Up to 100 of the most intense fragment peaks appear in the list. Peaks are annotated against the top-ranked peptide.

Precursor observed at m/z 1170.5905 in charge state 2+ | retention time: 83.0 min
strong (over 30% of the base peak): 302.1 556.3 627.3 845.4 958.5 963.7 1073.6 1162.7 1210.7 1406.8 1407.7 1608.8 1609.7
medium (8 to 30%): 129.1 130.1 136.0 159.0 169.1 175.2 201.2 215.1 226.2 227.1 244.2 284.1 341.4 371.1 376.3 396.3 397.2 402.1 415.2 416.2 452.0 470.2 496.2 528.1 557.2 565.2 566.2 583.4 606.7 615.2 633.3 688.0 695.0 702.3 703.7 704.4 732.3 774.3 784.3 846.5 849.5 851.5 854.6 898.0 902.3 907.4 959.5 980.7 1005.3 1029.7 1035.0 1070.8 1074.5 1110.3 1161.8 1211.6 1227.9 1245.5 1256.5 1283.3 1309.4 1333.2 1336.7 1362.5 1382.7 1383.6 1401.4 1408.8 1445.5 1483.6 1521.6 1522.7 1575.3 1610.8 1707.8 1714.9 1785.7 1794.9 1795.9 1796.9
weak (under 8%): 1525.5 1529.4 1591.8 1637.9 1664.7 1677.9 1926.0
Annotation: 175.2 y1, 556.3 y5, 627.3 y6, 774.3 y7, 845.4 y8, 958.5 y9, 1073.6 y10, 1210.7 y11, 1406.8 y13, 1521.6 y14, 1608.8 y15, 1707.8 y16, 854.6 y16 2+, 1794.9 y17, 898.0 y17 2+, 1926.0 y18, 963.7 y18 2+, 1070.8 y20 2+, 201.2 b2, 302.1 b3, 415.2 b4, 633.3 b6, 732.3 b7, 1382.7 b13, 215.1 y2-NH3, 1591.8 y15-NH3, 284.1 b3-H2O, 397.2 b4-H2O, 615.2 b6-H2O, 704.4 a7, 1161.8 precursor-H2O 2+, 557.2 y5 13C, 846.5 y8 13C, 959.5 y9 13C, 1074.5 y10 13C, 1211.6 y11 13C, 1383.6 b13 13C, 1407.7 y13 13C, 1522.7 y14 13C, 1609.7 y15 13C, 1795.9 y17 13C
Top candidate: AETLMSVSDPVHDIAFAPNLGR, very strong
Modifications: none; Formula: C102H162N28O33S; Monoisotopic mass: 2339.1580 Da; Explained intensity: 58%; Cleavages seen: 16 of 21; Precursor neutral mass: 2339.166 Da; Order not fixed by the main ion series: A1-E2, P10-V11, P18-G21

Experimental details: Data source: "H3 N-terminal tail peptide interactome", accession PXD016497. Source species: Xenopus laevis. Sample conditions: material: egg extract; extract: biotinylated H3.3 N-terminal tail peptide pull-down, streptavidin beads. The proteins underwent trypsin digestion. Acquisition: HCD on Orbitrap Fusion. Expect fragment mass errors of up to 0.5 m/z.